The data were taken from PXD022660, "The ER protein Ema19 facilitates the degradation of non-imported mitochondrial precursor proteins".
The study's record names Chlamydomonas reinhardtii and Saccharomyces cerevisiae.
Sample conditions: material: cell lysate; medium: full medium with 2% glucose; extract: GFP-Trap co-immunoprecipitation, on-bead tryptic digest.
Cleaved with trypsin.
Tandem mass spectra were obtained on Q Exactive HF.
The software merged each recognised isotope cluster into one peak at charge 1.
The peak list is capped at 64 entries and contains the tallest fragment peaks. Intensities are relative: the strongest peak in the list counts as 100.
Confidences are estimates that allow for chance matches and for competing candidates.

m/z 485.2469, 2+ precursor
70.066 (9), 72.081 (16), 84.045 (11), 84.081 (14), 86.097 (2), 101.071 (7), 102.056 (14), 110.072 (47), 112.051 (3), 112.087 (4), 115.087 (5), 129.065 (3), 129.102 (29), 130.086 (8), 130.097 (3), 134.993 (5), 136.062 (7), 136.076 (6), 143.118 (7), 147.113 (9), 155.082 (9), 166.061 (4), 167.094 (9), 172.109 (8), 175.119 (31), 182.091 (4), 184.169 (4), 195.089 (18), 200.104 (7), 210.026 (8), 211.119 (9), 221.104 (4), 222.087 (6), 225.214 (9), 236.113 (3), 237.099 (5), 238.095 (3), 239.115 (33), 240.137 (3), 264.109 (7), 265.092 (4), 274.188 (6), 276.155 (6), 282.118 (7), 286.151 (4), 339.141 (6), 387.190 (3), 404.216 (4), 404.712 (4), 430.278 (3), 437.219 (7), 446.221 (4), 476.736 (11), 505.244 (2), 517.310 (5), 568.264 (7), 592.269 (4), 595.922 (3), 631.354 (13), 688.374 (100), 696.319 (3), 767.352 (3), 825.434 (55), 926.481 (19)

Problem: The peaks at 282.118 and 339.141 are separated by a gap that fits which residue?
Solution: The gap equals 57.023 and corresponds to glycine (G), which has a residue mass of 57.021.

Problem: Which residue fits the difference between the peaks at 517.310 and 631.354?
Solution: With a residue mass of 114.043, asparagine (N) matches the gap of 114.044.

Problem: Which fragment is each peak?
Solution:
688.37 → y(7)
825.43 → y(8)
110.07 → Imm-H
175.12 → y(1)
195.09 → int HG
72.08 → Imm-V
631.35 → y(6)
476.74 → precursor-NH3++
167.09 → int HG-CO
264.11 → b(2)-H2O
282.12 → b(2)
339.14 → b(3)
274.19 → y(2)
517.31 → y(5)
112.09 → Imm-R-NH3
404.22 → y(8)-H2O++
404.71 → y(8)-NH3++
430.28 → y(4)

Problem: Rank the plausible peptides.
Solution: (+43.01)-THGNSGVVR (prob. 85%)

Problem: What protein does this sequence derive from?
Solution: Large ribosomal subunit protein eL33A (RPL33A, P05744, Saccharomyces cerevisiae), residues 74 to 82 (not unique: other genes encoding it, 1).

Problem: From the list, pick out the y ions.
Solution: y1, y2, y4, y5, y6, y7 and y8.